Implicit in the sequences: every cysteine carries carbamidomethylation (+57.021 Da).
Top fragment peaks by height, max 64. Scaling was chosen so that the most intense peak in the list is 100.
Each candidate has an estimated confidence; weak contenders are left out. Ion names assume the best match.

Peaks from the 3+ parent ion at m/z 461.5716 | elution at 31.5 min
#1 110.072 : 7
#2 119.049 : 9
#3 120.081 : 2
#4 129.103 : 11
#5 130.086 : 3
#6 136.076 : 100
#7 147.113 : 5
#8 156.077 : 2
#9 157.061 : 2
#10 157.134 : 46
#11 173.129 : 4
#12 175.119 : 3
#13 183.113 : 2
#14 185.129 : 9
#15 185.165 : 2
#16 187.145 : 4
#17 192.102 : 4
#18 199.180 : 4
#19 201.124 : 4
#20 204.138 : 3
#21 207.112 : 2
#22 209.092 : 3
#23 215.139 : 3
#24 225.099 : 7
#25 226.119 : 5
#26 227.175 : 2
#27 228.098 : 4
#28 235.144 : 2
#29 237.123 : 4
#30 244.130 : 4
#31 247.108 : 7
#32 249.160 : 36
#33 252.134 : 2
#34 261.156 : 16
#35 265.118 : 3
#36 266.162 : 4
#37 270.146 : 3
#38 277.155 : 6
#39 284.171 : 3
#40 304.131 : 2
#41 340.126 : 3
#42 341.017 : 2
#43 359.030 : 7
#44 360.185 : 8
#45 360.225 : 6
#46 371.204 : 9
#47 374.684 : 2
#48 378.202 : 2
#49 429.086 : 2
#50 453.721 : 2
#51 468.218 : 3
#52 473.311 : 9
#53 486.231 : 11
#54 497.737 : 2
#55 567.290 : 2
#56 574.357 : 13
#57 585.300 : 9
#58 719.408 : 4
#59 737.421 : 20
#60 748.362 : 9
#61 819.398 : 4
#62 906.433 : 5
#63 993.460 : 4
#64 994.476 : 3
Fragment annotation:
y1 +K: 147.11
y2 +H: 284.17
y3 +S: 371.20
y4 +D: 486.23
y5 +V: 585.30
y6 +Y: 748.36
y6++: 374.68
y7 +A: 819.40
y8 +S: 906.43
y8++: 453.72
y9 +S: 993.46
b2 +YL: 277.16
y1-H2O: 129.10
y1-NH3: 130.09
y2-H2O: 266.16
y4-H2O: 468.22
y5-H2O: 567.29
a2: 249.16
internal LS-CO: 173.13
internal LS-H2O: 183.11
internal LL-CO: 199.18
internal LS: 201.12
internal SH: 225.10
internal LL: 227.18
internal DSH: 340.13
Imm-H: 110.07
Imm-Y: 136.08
Top hit: YLLSSAYVDSHK
P(correct): 0.99
Modified residues: none; Formula: C63H95N15O20; Calculated monoisotopic mass: 1381.6878 Da; Intensity explained: 54%; Taxon: Homo sapiens; Observed mass: 1381.693 Da; Order taken from the database: Y1-L2
Further peaks fit a co-eluting peptide: ALYTLVNK (2+, m/z 461.27): b2 185.13, y2 261.16, y3 360.23, y4 473.31, y5 574.36, y6 737.42

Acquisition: The analysed material came from Homo sapiens. Enzymatic digestion was performed using trypsin. These are HCD spectra.